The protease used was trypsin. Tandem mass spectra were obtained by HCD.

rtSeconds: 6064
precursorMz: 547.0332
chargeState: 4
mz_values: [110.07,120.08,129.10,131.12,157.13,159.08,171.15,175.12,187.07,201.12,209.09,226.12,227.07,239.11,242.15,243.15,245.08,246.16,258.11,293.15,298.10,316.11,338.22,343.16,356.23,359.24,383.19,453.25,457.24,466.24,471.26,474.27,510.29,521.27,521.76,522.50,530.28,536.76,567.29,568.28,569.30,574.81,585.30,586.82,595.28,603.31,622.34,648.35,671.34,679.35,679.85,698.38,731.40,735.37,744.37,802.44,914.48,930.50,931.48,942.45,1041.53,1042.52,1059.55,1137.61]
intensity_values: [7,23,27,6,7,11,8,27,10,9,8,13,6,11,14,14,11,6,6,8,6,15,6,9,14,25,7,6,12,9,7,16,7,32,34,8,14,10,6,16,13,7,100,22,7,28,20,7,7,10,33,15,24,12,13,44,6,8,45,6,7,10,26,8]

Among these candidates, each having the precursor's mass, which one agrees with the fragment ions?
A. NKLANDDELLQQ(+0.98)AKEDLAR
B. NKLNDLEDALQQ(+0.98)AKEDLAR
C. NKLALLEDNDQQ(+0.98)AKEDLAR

B; NKLNDLEDALQQ(+0.98)AKEDLAR. Matched ions (b and y): 14 for A, 21 for B and 13 for C.

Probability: 90%
Alternative assignments: NKLNDLEDALQ(+0.98)QAKEDLAR (prob. 5%)
Fragment annotation (top candidate):
int DA-CO: 159.08
y1: 175.12
int DA: 187.07
b2-NH3: 226.12
int ED-H2O: 227.07
int LQ: 242.15
b2: 243.15
int ED: 245.08
y2: 246.16
int QQ(+0.98): 258.11
b5 2+: 293.15
int EDA-H2O: 298.10
int EDA: 316.11
b3-H2O: 338.22
int LND: 343.16
b3: 356.23
y3: 359.24
b4-NH3: 453.25
y4-NH3: 457.24
y8 2+: 466.24
int KLND: 471.26
y4: 474.27
y9-H2O 2+: 521.27
y9-NH3 2+: 521.76
y9 2+: 530.28
b5-H2O: 567.29
b5-NH3: 568.28
b5: 585.30
y10 2+: 586.82
y5: 603.31
y11 2+: 622.34
y12-NH3 2+: 671.34
y12 2+: 679.85
b6: 698.38
y6: 731.40
y13-H2O 2+: 735.37
y13 2+: 744.37
y7: 802.44
y8: 931.48
b8: 942.45
y9-H2O: 1041.53
y9-NH3: 1042.52
y9: 1059.55